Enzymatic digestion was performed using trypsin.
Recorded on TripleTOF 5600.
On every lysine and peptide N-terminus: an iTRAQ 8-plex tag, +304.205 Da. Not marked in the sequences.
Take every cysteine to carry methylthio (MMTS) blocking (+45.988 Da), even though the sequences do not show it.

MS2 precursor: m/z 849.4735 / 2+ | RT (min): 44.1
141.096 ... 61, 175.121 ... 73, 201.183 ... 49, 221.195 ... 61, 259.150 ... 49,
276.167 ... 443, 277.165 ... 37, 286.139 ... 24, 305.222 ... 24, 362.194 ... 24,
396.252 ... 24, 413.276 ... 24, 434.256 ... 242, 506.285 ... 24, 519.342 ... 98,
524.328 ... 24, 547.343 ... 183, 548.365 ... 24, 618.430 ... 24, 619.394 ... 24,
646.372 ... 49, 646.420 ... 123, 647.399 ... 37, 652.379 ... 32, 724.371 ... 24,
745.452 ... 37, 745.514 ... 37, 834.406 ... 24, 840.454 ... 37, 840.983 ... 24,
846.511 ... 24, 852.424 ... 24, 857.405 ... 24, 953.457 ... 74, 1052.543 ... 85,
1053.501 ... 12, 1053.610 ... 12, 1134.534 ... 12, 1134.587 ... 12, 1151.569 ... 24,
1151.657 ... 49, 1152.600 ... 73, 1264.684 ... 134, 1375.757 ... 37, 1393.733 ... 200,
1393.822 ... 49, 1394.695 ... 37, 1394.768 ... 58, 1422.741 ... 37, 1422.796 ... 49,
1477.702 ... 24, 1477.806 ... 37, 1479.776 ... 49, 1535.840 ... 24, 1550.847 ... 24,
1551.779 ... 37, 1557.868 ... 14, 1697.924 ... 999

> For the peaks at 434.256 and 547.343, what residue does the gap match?
The gap amounts to 113.087; the matching residue is leucine or isoleucine (L/I) at residue mass 113.084.

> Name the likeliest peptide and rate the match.
ELVVTQLGYDTR - 0.99

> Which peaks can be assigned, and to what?
ion	m/z
y1	175.121
y2	276.167
y6	724.371
y7	852.424
y8	953.457
y9	1052.543
y11	1264.684
b1	434.256
b2	547.343
b3	646.420
b5	846.511
b10	1422.796
y7-H2O	834.406
y10-NH3	1134.587
a2	519.342
parent-H2O²⁺	840.454
LVVT internal	413.276

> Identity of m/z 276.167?
m/z 276.167 is y2: the last 2 residues (TR), charge 1+.

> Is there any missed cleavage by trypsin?
None.

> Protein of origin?
ATP-dependent 6-phosphofructokinase, platelet type (PFKP, Q01813), residues 290 to 301.